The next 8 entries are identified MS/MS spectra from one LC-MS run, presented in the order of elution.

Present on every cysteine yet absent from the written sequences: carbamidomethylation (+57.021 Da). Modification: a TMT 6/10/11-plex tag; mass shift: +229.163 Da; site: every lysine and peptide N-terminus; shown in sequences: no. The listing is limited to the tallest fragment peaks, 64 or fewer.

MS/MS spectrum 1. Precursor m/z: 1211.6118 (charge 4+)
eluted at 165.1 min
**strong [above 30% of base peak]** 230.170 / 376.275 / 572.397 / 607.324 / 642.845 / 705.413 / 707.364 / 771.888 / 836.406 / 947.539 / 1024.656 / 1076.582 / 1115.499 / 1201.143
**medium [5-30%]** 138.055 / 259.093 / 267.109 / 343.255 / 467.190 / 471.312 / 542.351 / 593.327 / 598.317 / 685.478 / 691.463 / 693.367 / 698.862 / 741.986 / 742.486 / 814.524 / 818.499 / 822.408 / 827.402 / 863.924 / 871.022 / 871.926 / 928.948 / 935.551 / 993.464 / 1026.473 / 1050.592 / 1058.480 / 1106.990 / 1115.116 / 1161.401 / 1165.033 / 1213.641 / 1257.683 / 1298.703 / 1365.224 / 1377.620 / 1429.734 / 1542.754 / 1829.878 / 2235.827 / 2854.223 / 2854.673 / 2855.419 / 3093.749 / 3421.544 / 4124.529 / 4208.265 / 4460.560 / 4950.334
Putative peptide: LQAYLEEHAEEEANEEDVLGDETEEEETKPIELPVK with an M+1 precursor
Reliability: 99%
Explained intensity: 82%; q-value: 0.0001; Organism: Homo sapiens
Assigned peaks: {"tag ion": 230.170, "internal EE": 259.093, "internal EH": 267.109, "b1+": 343.255, "y1+": 376.275, "internal EEHA": 467.190, "b2+": 471.312, "b3+": 542.351, "y3+": 572.397, "b8-H2O++": 598.317, "b8++": 607.324, "b9++": 642.845, "y4+": 685.478, "y8++": 691.463, "b4+": 705.413, "b10++": 707.364, "y9++": 741.986, "y9++ M+1": 742.486, "b11++": 771.888, "y5+": 814.524, "b5+": 818.499, "b12-H2O++": 827.402, "b12++": 836.406, "y11++": 871.022, "b13++": 871.926, "b14++": 928.948, "y12++": 935.551, "b6+": 947.539, "b15++": 993.464, "y7+": 1024.656, "y14++": 1050.592, "b7+": 1076.582, "b17-NH3++": 1106.990, "y15++": 1115.116, "b17++": 1115.499, "b18++": 1165.033, "y17++": 1201.143, "b8+": 1213.641, "y18++": 1257.683, "y19-NH3++": 1298.703, "b11+": 1542.754}

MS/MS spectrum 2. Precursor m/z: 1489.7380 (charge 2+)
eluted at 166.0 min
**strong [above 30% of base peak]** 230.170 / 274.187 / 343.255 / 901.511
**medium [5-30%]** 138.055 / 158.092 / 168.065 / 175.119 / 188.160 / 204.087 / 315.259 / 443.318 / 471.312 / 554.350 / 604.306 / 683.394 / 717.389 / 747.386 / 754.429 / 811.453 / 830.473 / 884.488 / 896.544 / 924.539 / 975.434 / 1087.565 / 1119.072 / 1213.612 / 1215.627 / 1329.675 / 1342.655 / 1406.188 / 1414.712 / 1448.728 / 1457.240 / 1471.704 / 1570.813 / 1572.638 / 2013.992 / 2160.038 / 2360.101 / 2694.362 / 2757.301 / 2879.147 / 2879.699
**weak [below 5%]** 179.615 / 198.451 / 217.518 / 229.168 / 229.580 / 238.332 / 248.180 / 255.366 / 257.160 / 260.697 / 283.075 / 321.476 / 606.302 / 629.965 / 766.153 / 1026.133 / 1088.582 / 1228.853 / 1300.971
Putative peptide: LQM[+15.9949]EAGLCEEQLNQADALLQSDVR with an M+2 precursor
Reliability: 99%
Explained intensity: 68%; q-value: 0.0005; Organism: Homo sapiens
Assigned peaks: {"y1-NH3+": 158.092, "y1+": 175.119, "tag ion": 230.170, "y2-NH3+": 257.160, "y2+": 274.187, "a1+": 315.259, "b1+": 343.255, "a2+": 443.318, "b2+": 471.312, "b3-CH4SO+": 554.350, "y5+": 604.306, "b4-CH4SO+": 683.394, "y6+": 717.389, "b4+": 747.386, "b5-CH4SO+": 754.429, "b6-CH4SO+": 811.453, "y7+": 830.473, "y8-NH3+": 884.488, "y8+": 901.511, "b7-CH4SO+": 924.539, "y10+": 1087.565, "b9-CH4SO+": 1213.612, "y11+": 1215.627, "y12+": 1329.675, "b10-CH4SO+": 1342.655, "y14+": 1570.813}

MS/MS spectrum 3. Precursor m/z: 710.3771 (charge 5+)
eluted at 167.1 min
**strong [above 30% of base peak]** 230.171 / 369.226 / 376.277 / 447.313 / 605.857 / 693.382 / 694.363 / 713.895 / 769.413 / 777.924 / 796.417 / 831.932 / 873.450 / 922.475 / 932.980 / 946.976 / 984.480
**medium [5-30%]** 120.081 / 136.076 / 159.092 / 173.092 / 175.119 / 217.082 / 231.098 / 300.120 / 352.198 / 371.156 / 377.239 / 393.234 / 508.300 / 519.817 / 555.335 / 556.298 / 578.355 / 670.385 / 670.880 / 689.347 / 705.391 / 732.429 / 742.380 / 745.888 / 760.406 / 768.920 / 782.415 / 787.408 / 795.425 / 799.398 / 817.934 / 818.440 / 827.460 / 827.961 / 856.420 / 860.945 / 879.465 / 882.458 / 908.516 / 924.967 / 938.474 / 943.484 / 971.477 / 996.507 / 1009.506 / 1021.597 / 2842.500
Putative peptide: FTTDLDSPRDLTATEVQSETALLTWRPPR with an M+2 precursor
Reliability: 99%
Explained intensity: 69%; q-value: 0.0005; Organism: Homo sapiens
Assigned peaks: {"imm(F)": 120.081, "imm(W)": 159.092, "internal TA": 173.092, "y1+": 175.119, "internal TD": 217.082, "tag ion": 230.171, "internal TE": 231.098, "internal DSP": 300.120, "y3-NH3+": 352.198, "y3+": 369.226, "b1+": 377.239, "y4-NH3+": 508.300, "y8++": 519.817, "y9++": 555.335, "y10++": 605.857, "y11++": 670.385, "y11++ M+1": 670.880, "b10++": 689.347, "b4+": 694.363, "y12++": 713.895, "b11++": 745.888, "y13-H2O++": 768.920, "y13-NH3++": 769.413, "y13++": 777.924, "b12-H2O++": 787.408, "y6-NH3+": 795.425, "b12++": 796.417, "y14++": 827.460, "y14++ M+1": 827.961, "b13++": 831.932, "b14-H2O++": 873.450, "b14++": 882.458, "y7-NH3+": 908.516, "b6+": 922.475, "b15++": 946.976, "b16++": 996.507, "b7+": 1009.506, "y8-NH3+": 1021.597}

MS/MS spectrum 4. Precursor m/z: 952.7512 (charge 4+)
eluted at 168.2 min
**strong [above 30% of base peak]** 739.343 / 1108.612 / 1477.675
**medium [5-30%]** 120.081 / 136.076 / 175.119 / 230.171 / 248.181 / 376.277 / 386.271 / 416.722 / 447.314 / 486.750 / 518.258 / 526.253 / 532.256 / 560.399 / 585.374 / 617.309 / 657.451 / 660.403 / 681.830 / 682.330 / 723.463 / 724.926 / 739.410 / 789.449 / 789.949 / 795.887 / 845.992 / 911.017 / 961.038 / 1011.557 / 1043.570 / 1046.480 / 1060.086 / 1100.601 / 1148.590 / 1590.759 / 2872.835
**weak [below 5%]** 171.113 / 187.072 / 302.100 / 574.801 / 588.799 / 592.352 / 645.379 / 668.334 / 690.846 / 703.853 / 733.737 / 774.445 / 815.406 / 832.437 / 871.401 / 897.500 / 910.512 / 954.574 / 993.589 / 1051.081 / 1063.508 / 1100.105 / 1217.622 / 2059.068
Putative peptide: RWMEACLGEDLPPTTELEEGLRNGVYLAK with an M+2 precursor
Reliability: 99%
Explained intensity: 80%; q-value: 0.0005; Organism: Homo sapiens
Assigned peaks: {"imm(Y)": 136.076, "internal LG": 171.113, "internal GE": 187.072, "tag ion": 230.171, "internal GED": 302.100, "y1+": 376.277, "b1+": 386.271, "b4++": 416.722, "y2+": 447.314, "internal PPTTE": 526.253, "b6++": 532.256, "y3+": 560.399, "b7++": 588.799, "b8++": 617.309, "y10++": 660.403, "b9++": 681.830, "b9++ M+1": 682.330, "y4+": 723.463, "y11++": 724.926, "b10++": 739.343, "y18+++": 739.410, "y12++": 789.449, "y12++ M+1": 789.949, "b11++": 795.887, "b4-NH3+": 815.406, "b4+": 832.437, "y13++": 845.992, "y14++": 910.512, "y14++ M+1": 911.017, "y15++": 961.038, "y7+": 993.589, "y16++": 1011.557, "b6-NH3+": 1046.480, "y17-H2O++": 1051.081, "y17++": 1060.086, "b6+": 1063.508, "y18-NH3++": 1100.105, "y18-NH3++ M+1": 1100.601, "y18++": 1108.612, "b10+": 1477.675, "b11+": 1590.759}

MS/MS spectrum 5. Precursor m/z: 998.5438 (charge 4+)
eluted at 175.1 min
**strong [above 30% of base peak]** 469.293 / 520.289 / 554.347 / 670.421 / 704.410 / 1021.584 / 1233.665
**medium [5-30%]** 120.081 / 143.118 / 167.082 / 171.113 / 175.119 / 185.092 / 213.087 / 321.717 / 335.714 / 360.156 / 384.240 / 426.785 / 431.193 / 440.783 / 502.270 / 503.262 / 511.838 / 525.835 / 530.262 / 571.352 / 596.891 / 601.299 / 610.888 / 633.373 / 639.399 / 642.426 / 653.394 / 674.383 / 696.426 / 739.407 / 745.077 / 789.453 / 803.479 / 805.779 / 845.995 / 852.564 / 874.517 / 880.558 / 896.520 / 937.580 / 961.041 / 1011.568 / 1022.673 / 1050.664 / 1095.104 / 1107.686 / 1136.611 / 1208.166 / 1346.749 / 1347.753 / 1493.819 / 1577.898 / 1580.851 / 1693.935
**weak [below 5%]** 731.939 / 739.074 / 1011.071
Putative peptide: RGGAVPIGIGIGNADITEM[+15.9949]QTISFIPDFAVAIPTFR with an M+1 precursor
Reliability: 98%
Explained intensity: 88%; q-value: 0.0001; Organism: Homo sapiens
Assigned peaks: {"imm(F)": 120.081, "internal AV-CO": 143.118, "internal AV": 171.113, "y1+": 175.119, "internal PD-CO": 185.092, "internal PD": 213.087, "b5++": 335.714, "internal PDF": 360.156, "b6++": 384.240, "internal PDFA": 431.193, "b7++": 440.783, "b8++": 469.293, "y4-NH3+": 503.262, "y4+": 520.289, "b9++": 525.835, "internal PDFAV": 530.262, "b10++": 554.347, "b4+": 571.352, "internal PDFAVA": 601.299, "b11++": 610.888, "y5+": 633.373, "b12++": 639.399, "a5+": 642.426, "b5-NH3+": 653.394, "b5+": 670.421, "b13++": 696.426, "y6+": 704.410, "b14++": 731.939, "b15++": 789.453, "y7+": 803.479, "b16++": 845.995, "a7+": 852.564, "y8+": 874.517, "b7+": 880.558, "b17++": 896.520, "b8+": 937.580, "b18++": 961.041, "y9+": 1021.584, "a9+": 1022.673, "b9+": 1050.664, "b10+": 1107.686, "y10+": 1136.611, "y11+": 1233.665, "y12+": 1346.749, "y12+ M+1": 1347.753, "y13+": 1493.819, "b15+": 1577.898, "y14+": 1580.851, "y15+": 1693.935}

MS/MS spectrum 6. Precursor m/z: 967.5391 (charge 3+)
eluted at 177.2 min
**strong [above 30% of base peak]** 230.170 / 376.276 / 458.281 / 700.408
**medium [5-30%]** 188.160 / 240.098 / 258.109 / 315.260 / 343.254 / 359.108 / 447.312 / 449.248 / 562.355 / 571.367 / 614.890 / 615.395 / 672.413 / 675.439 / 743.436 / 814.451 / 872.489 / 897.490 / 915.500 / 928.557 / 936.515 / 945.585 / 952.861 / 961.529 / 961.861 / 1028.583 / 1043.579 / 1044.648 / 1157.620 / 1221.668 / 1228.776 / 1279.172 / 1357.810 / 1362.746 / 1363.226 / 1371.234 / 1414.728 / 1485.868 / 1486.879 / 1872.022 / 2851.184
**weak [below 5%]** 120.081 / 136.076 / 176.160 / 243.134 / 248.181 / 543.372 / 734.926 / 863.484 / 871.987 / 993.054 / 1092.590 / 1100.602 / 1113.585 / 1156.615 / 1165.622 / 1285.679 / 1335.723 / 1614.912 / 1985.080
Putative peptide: IDLENTLEQEQEALVNRLWK with an M+1 precursor
Reliability: 99%
Explained intensity: 85%; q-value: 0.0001; Organism: Homo sapiens
Assigned peaks: {"tag ion": 230.170, "internal EQ-H2O": 240.098, "internal LE": 243.134, "internal EQ": 258.109, "a1+": 315.260, "b1+": 343.254, "y1+": 376.276, "b2+": 458.281, "a3+": 543.372, "y2+": 562.355, "b3+": 571.367, "y8++": 614.890, "y8++ M+1": 615.395, "a4+": 672.413, "y3+": 675.439, "b4+": 700.408, "y10-NH3++": 734.926, "y10++": 743.436, "b5+": 814.451, "y12-NH3++": 863.484, "y12++": 871.987, "y12++ M+1": 872.489, "b6-H2O+": 897.490, "b6+": 915.500, "y5-NH3+": 928.557, "y13++": 936.515, "y5+": 945.585, "precursor-NH3+++": 961.529, "precursor-NH3+++ M+1": 961.861, "y14++": 993.054, "b7+": 1028.583, "y15++": 1043.579, "y6+": 1044.648, "y16++": 1100.602, "y17-NH3++": 1156.615, "b8+": 1157.620, "y18++": 1221.668, "y8+": 1228.776, "y19++": 1279.172, "b9+": 1285.679, "y9+": 1357.810, "b10+": 1414.728, "y10+": 1485.868, "y10+ M+1": 1486.879, "y11+": 1614.912, "y13+": 1872.022, "y14+": 1985.080}

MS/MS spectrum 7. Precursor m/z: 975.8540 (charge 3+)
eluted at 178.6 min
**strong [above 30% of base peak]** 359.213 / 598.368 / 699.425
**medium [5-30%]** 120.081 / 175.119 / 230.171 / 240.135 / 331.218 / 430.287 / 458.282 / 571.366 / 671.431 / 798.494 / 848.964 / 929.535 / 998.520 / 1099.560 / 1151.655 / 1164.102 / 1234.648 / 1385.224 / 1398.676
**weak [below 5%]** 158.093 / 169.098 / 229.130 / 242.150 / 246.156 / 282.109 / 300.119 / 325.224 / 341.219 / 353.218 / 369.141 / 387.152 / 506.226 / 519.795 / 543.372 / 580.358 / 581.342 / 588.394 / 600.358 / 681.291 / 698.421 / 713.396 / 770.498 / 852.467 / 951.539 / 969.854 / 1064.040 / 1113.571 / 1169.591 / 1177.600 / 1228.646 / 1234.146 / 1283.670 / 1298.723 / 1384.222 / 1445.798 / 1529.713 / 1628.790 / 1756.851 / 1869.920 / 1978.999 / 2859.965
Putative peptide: EVLQVMPSDSFFFSIVRDPAALAR with an M+1 precursor
Reliability: 99%
Explained intensity: 88%; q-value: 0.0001; Organism: Homo sapiens
Assigned peaks: {"imm(F)": 120.081, "y1-NH3+": 158.093, "internal PA": 169.098, "y1+": 175.119, "y2-NH3+": 229.130, "tag ion": 230.171, "internal PAA": 240.135, "internal LQ": 242.150, "y2+": 246.156, "internal PSD-H2O": 282.109, "internal PSD": 300.119, "a1+": 331.218, "internal VLQ": 341.219, "internal PAAL": 353.218, "b1+": 359.213, "internal PSDS": 387.152, "a2+": 430.287, "b2+": 458.282, "a3+": 543.372, "b3+": 571.366, "y6-NH3+": 581.342, "y6+": 598.368, "a4+": 671.431, "internal PSDSFF": 681.291, "b4+": 699.425, "y7+": 713.396, "a5+": 770.498, "b5+": 798.494, "y15++": 848.964, "y8-NH3+": 852.467, "b6+": 929.535, "y9-NH3+": 951.539, "precursor-NH3+++": 969.854, "y18++": 998.520, "y19++": 1064.040, "y20++": 1113.571, "y11-NH3+": 1151.655, "b18++": 1164.102, "y21++": 1177.600, "b9+": 1228.646, "y22++": 1234.146, "y22++ M+1": 1234.648, "b21++": 1283.670, "y12-NH3+": 1298.723, "y13-NH3+": 1445.798, "y18-NH3+": 1978.999}

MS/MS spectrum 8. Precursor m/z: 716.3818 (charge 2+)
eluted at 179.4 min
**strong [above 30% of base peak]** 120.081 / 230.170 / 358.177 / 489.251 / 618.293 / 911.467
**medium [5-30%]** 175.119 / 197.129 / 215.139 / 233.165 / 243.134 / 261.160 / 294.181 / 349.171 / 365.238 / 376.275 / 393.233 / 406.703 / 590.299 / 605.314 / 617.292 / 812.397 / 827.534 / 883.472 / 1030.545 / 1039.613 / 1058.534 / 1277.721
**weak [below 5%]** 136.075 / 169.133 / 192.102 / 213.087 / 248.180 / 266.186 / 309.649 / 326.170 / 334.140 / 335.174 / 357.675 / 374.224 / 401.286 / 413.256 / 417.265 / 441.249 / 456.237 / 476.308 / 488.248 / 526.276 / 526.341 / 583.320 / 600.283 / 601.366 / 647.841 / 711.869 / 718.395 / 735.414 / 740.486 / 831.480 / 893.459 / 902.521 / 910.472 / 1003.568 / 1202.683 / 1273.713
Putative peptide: GSDEPPVFLEI
Reliability: 98%
Explained intensity: 66%; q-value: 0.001; Organism: Homo sapiens
Assigned peaks: {"imm(F)": 120.081, "internal PV-CO": 169.133, "internal PV": 197.129, "tag ion": 230.170, "internal FL-CO": 233.165, "y2-H2O+": 243.134, "internal FL": 261.160, "internal PPV": 294.181, "b2+": 374.224, "internal PPVF": 441.249, "b3+": 489.251, "a4+": 590.299, "b4-H2O+": 600.283, "b4+": 618.293, "b6+": 812.397, "a7+": 883.472, "b7-H2O+": 893.459, "b7+": 911.467, "a8+": 1030.545, "b8+": 1058.534}

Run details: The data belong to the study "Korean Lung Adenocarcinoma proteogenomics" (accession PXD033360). The specimen is from Homo sapiens. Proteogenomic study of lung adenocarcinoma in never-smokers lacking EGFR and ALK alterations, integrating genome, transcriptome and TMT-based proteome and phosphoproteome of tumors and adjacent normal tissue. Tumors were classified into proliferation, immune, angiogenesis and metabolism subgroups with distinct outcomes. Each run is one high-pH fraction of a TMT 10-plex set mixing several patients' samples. Experimental condition: material: lung tissue; clinical group: never-smoker lung adenocarcinoma without EGFR or ALK alteration; extract: tryptic peptides, high-pH reversed-phase fraction, global proteome; fraction: 18. Peptides were produced with trypsin as the protease. Tandem mass spectra were obtained on Q Exactive by means of HCD fragmentation.